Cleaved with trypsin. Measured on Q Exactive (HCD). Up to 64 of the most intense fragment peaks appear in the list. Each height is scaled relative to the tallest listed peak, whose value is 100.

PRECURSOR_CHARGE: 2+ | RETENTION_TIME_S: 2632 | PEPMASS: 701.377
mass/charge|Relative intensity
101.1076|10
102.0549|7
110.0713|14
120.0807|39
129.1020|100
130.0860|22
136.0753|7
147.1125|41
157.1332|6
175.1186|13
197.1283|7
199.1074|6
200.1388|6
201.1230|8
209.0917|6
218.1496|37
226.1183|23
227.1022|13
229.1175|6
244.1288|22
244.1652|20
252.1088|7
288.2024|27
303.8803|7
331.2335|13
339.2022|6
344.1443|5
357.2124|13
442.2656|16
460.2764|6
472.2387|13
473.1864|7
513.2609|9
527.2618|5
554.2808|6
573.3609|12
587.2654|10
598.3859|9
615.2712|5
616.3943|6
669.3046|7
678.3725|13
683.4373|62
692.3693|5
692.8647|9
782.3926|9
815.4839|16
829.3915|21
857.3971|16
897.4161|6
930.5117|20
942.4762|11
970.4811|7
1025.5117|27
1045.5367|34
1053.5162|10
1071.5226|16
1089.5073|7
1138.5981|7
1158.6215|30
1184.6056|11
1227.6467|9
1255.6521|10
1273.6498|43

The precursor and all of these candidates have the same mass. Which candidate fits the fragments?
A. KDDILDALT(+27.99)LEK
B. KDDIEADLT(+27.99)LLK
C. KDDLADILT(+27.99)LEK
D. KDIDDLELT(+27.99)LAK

Select D (KDIDDLELT(+27.99)LAK). Looking at matched b and y ions, we get 7 for A, 7 for B, 7 for C and 18 for D.

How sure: fairly confident
Explained peaks: 129.1020 is y1-H2O, 1273.6498 is y11, 147.1125 is y1, 218.1496 is y2, 1045.5367 is y9, 1158.6215 is y10, 226.1183 is b2-H2O, 130.0860 is y1-NH3, 244.1288 is b2, 829.3915 is b7, 930.5117 is y8, 1071.5226 is b9, 815.4839 is y7, 442.2656 is y4-H2O, 227.1022 is b2-NH3, 357.2124 is b3, 472.2387 is b4, 331.2335 is y3, 573.3609 is y5, 942.4762 is b8, 1184.6056 is b10, 587.2654 is b5, 1053.5162 is b9-H2O, 101.1076 is a1, 692.8647 is p-NH3 2+, 201.1230 is y2-NH3, 102.0549 is imm. E, 473.1864 is int DDLE, 339.2022 is b3-H2O, 200.1388 is y2-H2O, 229.1175 is int DI, 460.2764 is y4, 527.2618 is b9-H2O 2+, 692.3693 is p-H2O 2+, 344.1443 is int DID